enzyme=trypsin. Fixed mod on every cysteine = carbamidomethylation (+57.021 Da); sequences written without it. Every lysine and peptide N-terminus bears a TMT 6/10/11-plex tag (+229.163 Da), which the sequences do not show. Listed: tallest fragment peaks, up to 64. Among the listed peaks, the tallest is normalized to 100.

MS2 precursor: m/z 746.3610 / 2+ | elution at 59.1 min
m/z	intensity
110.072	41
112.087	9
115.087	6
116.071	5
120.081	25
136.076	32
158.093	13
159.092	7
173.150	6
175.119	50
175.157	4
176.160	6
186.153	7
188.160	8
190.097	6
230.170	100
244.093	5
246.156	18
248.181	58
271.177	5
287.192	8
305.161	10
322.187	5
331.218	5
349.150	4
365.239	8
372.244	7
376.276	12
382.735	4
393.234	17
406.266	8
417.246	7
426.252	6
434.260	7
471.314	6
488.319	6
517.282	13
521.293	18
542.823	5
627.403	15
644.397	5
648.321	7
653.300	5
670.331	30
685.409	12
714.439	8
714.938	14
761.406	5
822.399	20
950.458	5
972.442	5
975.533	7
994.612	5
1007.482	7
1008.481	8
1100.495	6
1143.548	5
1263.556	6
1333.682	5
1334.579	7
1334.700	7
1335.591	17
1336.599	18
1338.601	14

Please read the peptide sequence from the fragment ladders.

Precursor: m/z 746.3610; charge: 2+; neutral mass: 1490.707 Da.

The y-ion series, read from the C-terminus, with a start of 19.018 (water plus a proton):
y1 175.119: +156.101 = R
y2 322.187: +147.068 = F
y 670.331: +348.144 = unidentified residues
MH+ - last y ion: 821.38 = unidentified residues

b ladder, starting at 1.007 for a proton, read from the N-terminus:
b1 393.234: +392.227 = Y with the terminal +229.16
b2 521.293: +128.059 = Q
b4 822.399: +301.106 = possibly D + W (order not shown)
b5 950.458: +128.059 = Q
b6 1007.482: +57.024 = G
Remainder from the last b ion to MH+ minus water: 466.22 = unidentified residues

Between the cleavages of b 1007.482 and y 322.187, by the precursor mass: 163.05 = Y

So far the sequence reads YQ[gap 301.106]QGYFR, with masses in place of the unread parts.

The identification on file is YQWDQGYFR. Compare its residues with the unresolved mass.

The gap of 301.106 is WD, calculated 301.106.
Peptide mass: 1490.715 Da (calculated).

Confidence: almost certain
Peak assignments: 230.170 -> cleaved tag; 175.119 -> y1; 136.076 -> imm(Y); 670.331 -> y5; 120.081 -> imm(F); 822.399 -> b4; 521.293 -> b2; 393.234 -> b1; 158.093 -> y1-17; 305.161 -> y2-17; 112.087 -> imm(R-17); 365.239 -> a1; 1008.481 -> b6 13C; 159.092 -> imm(W); 1007.482 -> b6; 950.458 -> b5; 653.300 -> y5-17; 322.187 -> y2; 349.150 -> internal QGY